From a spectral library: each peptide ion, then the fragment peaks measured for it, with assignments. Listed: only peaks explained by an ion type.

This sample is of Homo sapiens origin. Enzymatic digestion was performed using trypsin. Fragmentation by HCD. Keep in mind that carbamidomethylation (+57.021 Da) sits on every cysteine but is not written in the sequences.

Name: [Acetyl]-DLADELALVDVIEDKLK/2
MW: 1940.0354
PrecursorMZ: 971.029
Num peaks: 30
185.129 85 internal LA
185.164 87 internal LV-CO
187.072 88 internal AD
213.159 112 internal LV
243.133 648 a2
245.075 151 internal DE
253.117 177 b2-H2O
271.128 735 b2
300.155 108 internal LAD
314.171 107 a3
316.115 156 internal ADE
342.166 418 b3
358.161 199 internal DEL
388.293 117 y3
429.198 126 a4
457.191 632 b4
503.314 128 y4
568.223 121 b5-H2O
586.232 927 b5
699.317 397 b6
745.443 223 y6
770.357 577 b7
844.506 166 y7
959.527 508 y8
1058.610 664 y9
1171.699 770 y10
1242.725 999 y11
1355.805 196 y12
1484.863 159 y13
1599.877 208 y14
Est. probability: 0.99